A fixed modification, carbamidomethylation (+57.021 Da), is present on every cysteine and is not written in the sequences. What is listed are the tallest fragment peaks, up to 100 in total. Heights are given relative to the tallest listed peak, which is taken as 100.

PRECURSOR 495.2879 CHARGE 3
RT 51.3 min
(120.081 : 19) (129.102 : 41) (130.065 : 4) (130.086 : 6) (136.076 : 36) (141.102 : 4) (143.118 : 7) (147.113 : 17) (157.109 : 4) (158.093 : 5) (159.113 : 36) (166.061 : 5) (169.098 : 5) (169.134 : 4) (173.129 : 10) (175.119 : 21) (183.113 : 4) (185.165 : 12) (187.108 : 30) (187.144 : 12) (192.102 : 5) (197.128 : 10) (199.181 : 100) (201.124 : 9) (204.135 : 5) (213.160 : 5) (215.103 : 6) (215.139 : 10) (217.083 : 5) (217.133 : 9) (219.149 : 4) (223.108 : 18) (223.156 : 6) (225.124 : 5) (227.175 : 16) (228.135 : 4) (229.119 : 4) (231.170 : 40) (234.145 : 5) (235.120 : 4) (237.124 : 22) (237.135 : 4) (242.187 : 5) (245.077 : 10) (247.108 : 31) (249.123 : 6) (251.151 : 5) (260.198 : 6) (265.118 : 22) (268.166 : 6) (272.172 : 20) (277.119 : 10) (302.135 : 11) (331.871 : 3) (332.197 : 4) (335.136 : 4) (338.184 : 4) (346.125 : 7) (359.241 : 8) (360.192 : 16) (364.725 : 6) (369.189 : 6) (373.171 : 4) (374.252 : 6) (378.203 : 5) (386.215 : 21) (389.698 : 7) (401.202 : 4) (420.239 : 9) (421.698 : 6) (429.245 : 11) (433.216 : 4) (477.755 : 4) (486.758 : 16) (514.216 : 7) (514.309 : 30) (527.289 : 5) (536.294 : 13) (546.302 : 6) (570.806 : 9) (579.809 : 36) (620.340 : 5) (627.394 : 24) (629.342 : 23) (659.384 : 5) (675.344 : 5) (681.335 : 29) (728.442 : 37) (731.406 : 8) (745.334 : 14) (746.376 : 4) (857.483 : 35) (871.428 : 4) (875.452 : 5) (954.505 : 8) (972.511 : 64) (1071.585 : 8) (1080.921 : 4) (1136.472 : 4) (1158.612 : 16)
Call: LIVSVDETIKNPR
Estimated probability: 99%
PTMs: none; Elemental formula: C65H114N18O21; Calculated monoisotopic mass: 1482.8406 Da; Source protein: T-complex protein 1 subunit eta (CCT7, Q99832); Residues: 512-524; Protein's organism: Homo sapiens; Measured neutral mass: 1482.842 Da; Residues the ladder does not order: none
Assignments:
| m/z | ion |
|---|---|
| 157.109 | y1-18 |
| 158.093 | y1-17 |
| 159.113 | internal VS-28 |
| 169.098 | internal VS-18 |
| 175.119 | y1 |
| 185.165 | internal IV-28 |
| 187.108 | internal VS |
| 187.144 | internal TI-28 |
| 197.128 | internal TI-18 |
| 199.181 | a2 |
| 213.160 | internal IV |
| 215.103 | internal VD |
| 215.139 | internal TI |
| 217.083 | internal DE-28 |
| 227.175 | b2 |
| 242.187 | internal IK |
| 245.077 | internal DE |
| 272.172 | y2 |
| 302.135 | internal SVD |
| 346.125 | internal DET |
| 364.725 | y6^2+ |
| 369.189 | y3-17 |
| 386.215 | y3 |
| 401.202 | internal VSVD |
| 420.239 | y7-18^2+ |
| 429.245 | y7^2+ |
| 477.755 | y8-18^2+ |
| 486.758 | y8^2+ |
| 514.309 | y4 |
| 527.289 | y9-18^2+ |
| 536.294 | y9^2+ |
| 570.806 | y10-18^2+ |
| 579.809 | y10^2+ |
| 620.340 | y11-18^2+ |
| 627.394 | y5 |
| 629.342 | y11^2+ |
| 728.442 | y6 |
| 857.483 | y7 |
| 954.505 | y8-18 |
| 972.511 | y8 |
| 1071.585 | y9 |
| 1158.612 | y10 |

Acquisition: organism=Homo sapiens. Fragment ions were generated by HCD.